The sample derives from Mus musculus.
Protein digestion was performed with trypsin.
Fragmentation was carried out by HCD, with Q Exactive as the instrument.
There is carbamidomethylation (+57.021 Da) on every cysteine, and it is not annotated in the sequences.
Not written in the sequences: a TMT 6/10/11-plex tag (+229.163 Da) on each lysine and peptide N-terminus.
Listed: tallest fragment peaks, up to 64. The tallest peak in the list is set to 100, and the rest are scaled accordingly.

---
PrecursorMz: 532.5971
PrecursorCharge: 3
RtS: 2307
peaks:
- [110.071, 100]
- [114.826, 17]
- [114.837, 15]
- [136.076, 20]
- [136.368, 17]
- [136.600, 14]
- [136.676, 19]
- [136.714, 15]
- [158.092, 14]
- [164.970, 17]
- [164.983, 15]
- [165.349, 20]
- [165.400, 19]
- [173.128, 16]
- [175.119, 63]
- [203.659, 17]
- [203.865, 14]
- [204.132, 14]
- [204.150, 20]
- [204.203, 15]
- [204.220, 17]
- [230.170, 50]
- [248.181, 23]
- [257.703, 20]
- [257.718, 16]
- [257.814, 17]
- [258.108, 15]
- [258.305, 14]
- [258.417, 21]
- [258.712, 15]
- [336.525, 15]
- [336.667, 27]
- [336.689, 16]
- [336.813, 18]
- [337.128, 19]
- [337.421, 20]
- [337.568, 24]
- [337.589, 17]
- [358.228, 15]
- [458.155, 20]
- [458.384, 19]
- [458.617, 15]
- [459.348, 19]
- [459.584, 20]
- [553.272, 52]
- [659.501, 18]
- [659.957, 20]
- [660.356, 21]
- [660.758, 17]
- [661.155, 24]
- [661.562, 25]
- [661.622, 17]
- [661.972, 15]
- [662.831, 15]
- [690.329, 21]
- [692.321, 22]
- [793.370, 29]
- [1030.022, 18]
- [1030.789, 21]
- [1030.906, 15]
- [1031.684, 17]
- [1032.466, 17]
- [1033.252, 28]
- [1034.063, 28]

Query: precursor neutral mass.
Neutral mass = 3 × (m/z − 1.00728) = 1594.769 Da.

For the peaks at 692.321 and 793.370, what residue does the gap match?
A residue mass of 101.048, that of threonine (T), matches the observed gap of 101.049.

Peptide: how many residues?
Length: 12 residues.

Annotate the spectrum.
175.119 → y_1
553.272 → y_5
690.329 → y_6
358.228 → b_1
692.321 → b_4
793.370 → b_5
158.092 → y_1-NH3
336.667 → y_6-H2O(2+)
110.071 → imm(H)
136.076 → imm(Y)
230.170 → whole tag

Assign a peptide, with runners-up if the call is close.
QCSSTLHSGAYR (98%)